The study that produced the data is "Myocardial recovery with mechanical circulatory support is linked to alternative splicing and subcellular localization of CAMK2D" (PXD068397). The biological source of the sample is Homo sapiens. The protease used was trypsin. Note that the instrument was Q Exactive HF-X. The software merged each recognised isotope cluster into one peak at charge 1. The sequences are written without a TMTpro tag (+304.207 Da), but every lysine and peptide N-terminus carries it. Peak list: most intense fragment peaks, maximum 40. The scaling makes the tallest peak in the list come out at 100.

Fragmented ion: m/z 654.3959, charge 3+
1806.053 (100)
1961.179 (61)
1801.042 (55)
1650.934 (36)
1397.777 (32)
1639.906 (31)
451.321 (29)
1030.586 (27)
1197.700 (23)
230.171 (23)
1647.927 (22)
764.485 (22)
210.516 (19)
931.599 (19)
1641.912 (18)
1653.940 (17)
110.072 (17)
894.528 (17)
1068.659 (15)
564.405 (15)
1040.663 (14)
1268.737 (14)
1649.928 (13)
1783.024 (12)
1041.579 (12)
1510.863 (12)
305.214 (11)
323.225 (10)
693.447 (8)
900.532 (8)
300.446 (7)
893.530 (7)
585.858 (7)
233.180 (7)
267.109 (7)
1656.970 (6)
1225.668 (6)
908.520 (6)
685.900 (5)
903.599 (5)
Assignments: 110.072: immonium H | 305.214: cleaved tag | 451.321: y_1 | 564.405: y_2 | 693.447: y_3 | 764.485: y_4 | 893.530: y_5 | 903.599: a_3 | 931.599: b_3 | 1030.586: y_6 | 1040.663: a_4 | 1068.659: b_4 | 1197.700: b_5 | 1268.737: b_6 | 1397.777: b_7 | 1510.863: b_8 | 1961.179: prec
Interpretation: KGHHEAEIK
Conf.: possible
Runners-up: KGHHEAELK - possible
Measured neutral mass: 1960.166 Da